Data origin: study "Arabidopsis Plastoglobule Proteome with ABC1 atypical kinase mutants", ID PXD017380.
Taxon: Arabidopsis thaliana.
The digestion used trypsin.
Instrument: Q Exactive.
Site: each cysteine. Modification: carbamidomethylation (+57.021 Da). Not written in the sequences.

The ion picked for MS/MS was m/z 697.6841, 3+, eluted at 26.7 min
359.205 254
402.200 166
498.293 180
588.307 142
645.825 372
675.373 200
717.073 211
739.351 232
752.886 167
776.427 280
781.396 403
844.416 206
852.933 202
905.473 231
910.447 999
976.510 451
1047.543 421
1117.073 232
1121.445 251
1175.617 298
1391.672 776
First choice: ASINGSGITN(+0.98)GAAAETTSKPSR
Estimated confidence: confident, 98%
Not ruled out: none in contention
Molecular formula: C84H143N27O35
Theoretical neutral mass: 2090.0240 Da
Backbone bonds with an ion: 11 of 21
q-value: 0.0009
Stretches of unproven order: A1-I3, N4-S6, G11-A12, T16-K19, P20-R22
Labelled peaks:
- 910.447: y19++
- 1391.672: y14+
- 976.510: y9+
- 1047.543: y10+
- 781.396: y16++
- 645.825: y13++
- 776.427: y7+
- 359.205: y3+
- 905.473: y8+
- 844.416: y18-H2O++
- 752.886: y15++
- 588.307: y12++